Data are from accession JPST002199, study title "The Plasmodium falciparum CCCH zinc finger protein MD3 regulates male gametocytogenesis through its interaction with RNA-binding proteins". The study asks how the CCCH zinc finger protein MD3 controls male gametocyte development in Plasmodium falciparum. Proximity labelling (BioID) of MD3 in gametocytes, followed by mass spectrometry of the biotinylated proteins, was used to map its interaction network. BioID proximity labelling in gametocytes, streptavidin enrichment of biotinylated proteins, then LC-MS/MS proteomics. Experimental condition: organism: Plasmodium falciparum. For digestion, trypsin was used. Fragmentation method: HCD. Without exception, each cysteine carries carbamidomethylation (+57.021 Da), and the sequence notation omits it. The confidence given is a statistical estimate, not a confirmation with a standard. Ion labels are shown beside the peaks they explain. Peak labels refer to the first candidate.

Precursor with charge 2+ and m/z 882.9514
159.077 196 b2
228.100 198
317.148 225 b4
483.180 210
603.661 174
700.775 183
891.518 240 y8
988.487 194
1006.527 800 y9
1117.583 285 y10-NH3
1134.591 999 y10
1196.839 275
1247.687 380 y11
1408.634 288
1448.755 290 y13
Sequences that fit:
#1 ASGTSNLQDTTTTNLIK | 0.90
Elemental formula: C72H125N21O30
Theoretical neutral mass: 1763.8901 Da
Explained intensity: 69%
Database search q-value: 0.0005
Order taken from the database: A1-S2, G3-T4, S5-N6, T10-K17